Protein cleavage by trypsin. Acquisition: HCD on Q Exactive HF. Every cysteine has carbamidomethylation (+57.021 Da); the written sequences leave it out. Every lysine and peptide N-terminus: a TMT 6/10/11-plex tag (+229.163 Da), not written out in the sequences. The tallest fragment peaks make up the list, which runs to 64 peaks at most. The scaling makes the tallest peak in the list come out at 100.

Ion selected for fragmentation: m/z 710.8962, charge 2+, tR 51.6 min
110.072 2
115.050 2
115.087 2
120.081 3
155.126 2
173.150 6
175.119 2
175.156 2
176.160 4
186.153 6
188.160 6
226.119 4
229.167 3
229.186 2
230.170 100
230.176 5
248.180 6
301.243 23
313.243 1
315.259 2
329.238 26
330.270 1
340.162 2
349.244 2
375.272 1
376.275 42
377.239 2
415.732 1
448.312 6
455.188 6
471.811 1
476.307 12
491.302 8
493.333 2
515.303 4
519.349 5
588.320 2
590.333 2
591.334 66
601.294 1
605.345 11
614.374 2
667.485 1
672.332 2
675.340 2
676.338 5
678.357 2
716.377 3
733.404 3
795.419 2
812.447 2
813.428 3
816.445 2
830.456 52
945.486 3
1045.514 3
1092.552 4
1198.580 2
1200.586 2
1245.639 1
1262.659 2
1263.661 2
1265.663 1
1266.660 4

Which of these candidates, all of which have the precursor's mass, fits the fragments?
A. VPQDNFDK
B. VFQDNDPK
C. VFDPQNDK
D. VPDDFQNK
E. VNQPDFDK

Answer: C, VFDPQNDK.

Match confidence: 99%
Annotated peaks: 120.081 -> imm. F | 226.119 -> internal PQ | 230.170 -> cleaved tag | 301.243 -> a1 | 329.238 -> b1 | 340.162 -> internal PQN | 376.275 -> y1 | 415.732 -> y5 2+ | 448.312 -> a2 | 455.188 -> internal DPQN | 476.307 -> b2 | 491.302 -> y2 | 588.320 -> y3-NH3 | 591.334 -> b3 | 605.345 -> y3 | 716.377 -> y4-NH3 | 733.404 -> y4 | 812.447 -> y5-H2O | 813.428 -> y5-NH3 | 816.445 -> b5 | 830.456 -> y5 | 945.486 -> y6 | 1045.514 -> b7 | 1092.552 -> y7